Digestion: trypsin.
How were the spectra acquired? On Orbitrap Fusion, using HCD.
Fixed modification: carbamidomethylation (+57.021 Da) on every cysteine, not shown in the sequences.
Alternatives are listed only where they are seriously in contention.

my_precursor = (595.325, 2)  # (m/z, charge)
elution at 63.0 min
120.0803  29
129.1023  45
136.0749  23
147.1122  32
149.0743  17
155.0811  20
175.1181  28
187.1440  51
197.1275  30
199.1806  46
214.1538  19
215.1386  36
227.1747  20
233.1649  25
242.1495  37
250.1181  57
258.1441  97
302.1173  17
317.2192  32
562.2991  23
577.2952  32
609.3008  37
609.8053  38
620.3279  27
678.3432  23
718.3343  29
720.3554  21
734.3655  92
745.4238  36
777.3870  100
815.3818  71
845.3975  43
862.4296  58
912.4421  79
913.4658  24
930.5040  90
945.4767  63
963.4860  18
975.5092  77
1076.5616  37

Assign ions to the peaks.
147.11: y1+ +K; 317.22: y3+ +GI; 620.33: y6+ +TSD; 734.37: y7+ +N; 862.43: y8+ +Q; 975.51: y9+ +L; 1076.56: y10+ +T; 215.14: b2+ +IT; 129.10: y1-H2O+; 845.40: y8-NH3+; 197.13: b2-H2O+; 912.44: b9-H2O+; 187.14: a2+

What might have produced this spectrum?
ITLQNTSDGIK (confidence 99%)